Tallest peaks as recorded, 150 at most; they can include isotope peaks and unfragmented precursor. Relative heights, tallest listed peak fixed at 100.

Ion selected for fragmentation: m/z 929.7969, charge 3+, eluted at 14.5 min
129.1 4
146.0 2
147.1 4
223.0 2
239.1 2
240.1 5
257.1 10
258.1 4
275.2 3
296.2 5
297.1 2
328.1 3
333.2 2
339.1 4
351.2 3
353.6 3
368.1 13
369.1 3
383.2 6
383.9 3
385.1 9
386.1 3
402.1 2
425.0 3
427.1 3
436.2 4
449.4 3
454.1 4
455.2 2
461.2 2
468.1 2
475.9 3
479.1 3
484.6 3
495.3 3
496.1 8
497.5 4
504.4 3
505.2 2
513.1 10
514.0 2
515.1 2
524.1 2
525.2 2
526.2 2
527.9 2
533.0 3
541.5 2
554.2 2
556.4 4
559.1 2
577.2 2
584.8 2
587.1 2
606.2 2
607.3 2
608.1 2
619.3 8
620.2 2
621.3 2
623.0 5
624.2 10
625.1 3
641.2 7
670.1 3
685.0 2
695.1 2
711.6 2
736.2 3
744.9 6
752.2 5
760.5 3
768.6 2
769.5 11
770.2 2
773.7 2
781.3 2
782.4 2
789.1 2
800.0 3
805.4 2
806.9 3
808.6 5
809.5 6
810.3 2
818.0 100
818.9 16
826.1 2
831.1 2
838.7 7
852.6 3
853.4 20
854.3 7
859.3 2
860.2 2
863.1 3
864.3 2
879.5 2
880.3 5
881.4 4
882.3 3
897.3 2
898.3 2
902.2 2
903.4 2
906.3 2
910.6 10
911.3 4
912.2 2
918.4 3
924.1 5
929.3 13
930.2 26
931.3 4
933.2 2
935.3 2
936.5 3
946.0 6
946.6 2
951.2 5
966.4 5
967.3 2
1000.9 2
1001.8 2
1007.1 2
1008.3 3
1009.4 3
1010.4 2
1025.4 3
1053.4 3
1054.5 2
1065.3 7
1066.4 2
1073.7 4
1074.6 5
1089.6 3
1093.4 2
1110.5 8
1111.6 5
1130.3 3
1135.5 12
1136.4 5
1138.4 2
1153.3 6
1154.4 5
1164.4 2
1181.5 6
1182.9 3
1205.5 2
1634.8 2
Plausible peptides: {"QQQQQQQAGGAPPTSAAGSLPHGTSVQK": "very high, 99%"}
Modifications: none
Mass error: -0.3 ppm
Backbone bonds with an ion: 15 of 27
Protein: Smrter, isoform G (Smr, M9PGZ8)
Neutral mass: 2786.369 Da
Annotated peaks: 147.1 is y1; 257.1 is b2 or y2-18; 275.2 is y2; 368.1 is b3-17; 369.1 is b3-17 13C; 385.1 is b3; 386.1 is b3 13C; 461.2 is y4; 496.1 is b4-17; 513.1 is b4; 514.0 is b4 13C; 619.3 is y6; 620.2 is y6 13C; 624.2 is b5-17; 625.1 is b5-17 13C; 641.2 is b5; 769.5 is y16^2 or b6; 818.0 is y17^2; 853.4 is y8 or y18^2; 897.3 is b7; 910.6 is y20^2; 946.0 is y21^2; 966.4 is y9; 967.3 is y9 13C; 1025.4 is b9; 1053.4 is y10; 1054.5 is y10 13C; 1110.5 is y11; 1111.6 is y11 13C; 1135.5 is b11-18; 1153.3 is b11; 1154.4 is b11 13C; 1181.5 is y12; 1634.8 is y17

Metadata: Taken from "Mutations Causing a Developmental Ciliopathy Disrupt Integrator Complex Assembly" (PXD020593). Species in the dataset: Drosophila melanogaster and Homo sapiens. Sample details: strain: S2. The sample was digested using trypsin. Tandem mass spectra were obtained on Orbitrap Fusion. Fragment m/z values are accurate only to about 0.5.